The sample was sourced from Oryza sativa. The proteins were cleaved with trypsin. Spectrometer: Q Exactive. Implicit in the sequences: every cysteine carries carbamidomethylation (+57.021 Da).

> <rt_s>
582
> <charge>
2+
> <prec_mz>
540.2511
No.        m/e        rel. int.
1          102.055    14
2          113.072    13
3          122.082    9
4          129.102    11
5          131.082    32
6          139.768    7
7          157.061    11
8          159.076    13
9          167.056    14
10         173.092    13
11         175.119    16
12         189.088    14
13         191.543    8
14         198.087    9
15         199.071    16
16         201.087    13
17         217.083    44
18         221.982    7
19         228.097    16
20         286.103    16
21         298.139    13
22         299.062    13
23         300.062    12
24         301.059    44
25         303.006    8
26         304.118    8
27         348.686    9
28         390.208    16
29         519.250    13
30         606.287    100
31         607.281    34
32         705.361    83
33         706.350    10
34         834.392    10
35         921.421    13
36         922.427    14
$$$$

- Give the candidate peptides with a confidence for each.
  ASSEVSESQR
ID confidence: secure

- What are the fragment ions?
  102.055  immonium E
131.082  a2
159.076  b2
175.119  y1
189.088  internal SE-CO
199.071  internal SE-H2O
217.083  internal SE
228.097  b3-H2O
390.208  y3
519.250  y4
606.287  y5
834.392  y7
921.421  y8
922.427  y8 isotope